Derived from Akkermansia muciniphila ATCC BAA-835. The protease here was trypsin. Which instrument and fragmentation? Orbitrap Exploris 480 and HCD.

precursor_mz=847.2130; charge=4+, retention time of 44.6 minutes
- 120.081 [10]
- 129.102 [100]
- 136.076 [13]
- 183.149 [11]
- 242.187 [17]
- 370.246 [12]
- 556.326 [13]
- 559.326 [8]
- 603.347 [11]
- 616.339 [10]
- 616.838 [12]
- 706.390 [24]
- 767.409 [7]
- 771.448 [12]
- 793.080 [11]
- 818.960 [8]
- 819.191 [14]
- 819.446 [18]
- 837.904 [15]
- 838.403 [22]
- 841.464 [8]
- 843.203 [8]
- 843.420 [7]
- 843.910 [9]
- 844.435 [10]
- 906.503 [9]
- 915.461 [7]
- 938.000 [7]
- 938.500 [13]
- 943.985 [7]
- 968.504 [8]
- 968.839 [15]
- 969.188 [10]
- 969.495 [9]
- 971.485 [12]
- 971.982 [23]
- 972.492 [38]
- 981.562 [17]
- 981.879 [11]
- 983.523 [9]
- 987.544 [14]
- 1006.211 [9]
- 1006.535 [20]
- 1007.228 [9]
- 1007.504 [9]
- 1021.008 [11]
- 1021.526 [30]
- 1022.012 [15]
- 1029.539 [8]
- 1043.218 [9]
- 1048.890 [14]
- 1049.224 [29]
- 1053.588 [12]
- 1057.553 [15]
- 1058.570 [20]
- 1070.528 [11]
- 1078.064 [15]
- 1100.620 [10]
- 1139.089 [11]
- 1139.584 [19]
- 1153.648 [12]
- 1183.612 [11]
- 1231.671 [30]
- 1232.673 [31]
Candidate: IKQINEALAKYGIGSIEEAEQLCLSKGINPR [strong, 90%]
Mods: none; Molecular formula: C148H249N41O47S; Calculated monoisotopic mass: 3384.8075 Da; Intensity explained: 31%; Cleavages seen: 12 of 30; From protein: GGGtGRT protein (Amuc_1903, B2UNK1); Residues: 11-41; Precursor neutral mass: 3384.823 Da; Order taken from the database: I1-K2, N5-A9, G12-I13, S15-Q21, C23-L24, S25-K26, G27-R31
Assigned peaks: y5 = 556.326 | y7 = 771.448 | y9 = 987.544 | y10 = 1100.620 | y17^2 = 943.985 | y18^2 = 972.492 | y20^2 = 1057.553 | y21^2 = 1139.089 | y27^3 = 968.504 | y28^3 = 1006.211 | y29^3 = 1048.890 | b2 = 242.187 | b3 = 370.246 | b9 = 981.562 | b17-NH3^2 = 906.503 | b19-NH3^2 = 1006.535 | Y immonium = 136.076 | y27^3 iso1 = 968.839 | y29^3 iso1 = 1049.224 | y21^2 iso1 = 1139.584